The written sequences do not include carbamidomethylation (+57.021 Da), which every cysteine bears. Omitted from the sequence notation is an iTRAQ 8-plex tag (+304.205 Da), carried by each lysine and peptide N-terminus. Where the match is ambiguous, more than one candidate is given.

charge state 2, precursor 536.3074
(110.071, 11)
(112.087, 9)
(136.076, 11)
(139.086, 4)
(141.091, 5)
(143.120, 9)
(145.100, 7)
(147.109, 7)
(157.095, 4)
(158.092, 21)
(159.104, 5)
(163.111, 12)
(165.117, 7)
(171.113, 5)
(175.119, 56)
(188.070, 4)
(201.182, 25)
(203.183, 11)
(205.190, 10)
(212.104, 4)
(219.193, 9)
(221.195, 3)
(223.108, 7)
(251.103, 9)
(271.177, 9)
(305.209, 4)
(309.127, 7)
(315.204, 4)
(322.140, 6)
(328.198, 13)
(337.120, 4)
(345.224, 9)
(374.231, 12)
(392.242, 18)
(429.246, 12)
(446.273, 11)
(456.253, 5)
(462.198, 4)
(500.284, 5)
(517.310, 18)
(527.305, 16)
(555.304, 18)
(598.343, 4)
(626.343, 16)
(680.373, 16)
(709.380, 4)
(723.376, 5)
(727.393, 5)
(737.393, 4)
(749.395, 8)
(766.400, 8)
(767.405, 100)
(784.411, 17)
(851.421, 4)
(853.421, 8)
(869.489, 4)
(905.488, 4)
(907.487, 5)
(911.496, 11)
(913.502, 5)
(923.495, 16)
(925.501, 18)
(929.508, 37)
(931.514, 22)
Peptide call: SYATGIR (0.99)
Modified residues: only the fixed ones | Calculated mass: 1070.6027 Da | Precursor mass error: -2.3 ppm | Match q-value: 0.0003 | Order not shown by the fragments: none
Peak annotations: {"immonium R-NH3": 112.09, "immonium Y": 136.08, "y1-NH3": 158.09, "y1": 175.12, "y2-NH3": 271.18, "y3-NH3": 328.20, "y3": 345.22, "b1": 392.24, "y4-NH3": 429.25, "y4": 446.27, "y5-NH3": 500.28, "y5": 517.31, "prec-H2O 2+": 527.31, "b2": 555.30, "a3": 598.34, "b3": 626.34, "y6": 680.37, "b4-H2O": 709.38, "b4": 727.39, "b5-H2O": 766.40, "b5": 784.41}

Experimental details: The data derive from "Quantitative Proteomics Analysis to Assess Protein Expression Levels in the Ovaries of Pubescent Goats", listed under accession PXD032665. Taxonomy: Capra hircus. enzyme=trypsin. Source instrument: Q Exactive HF.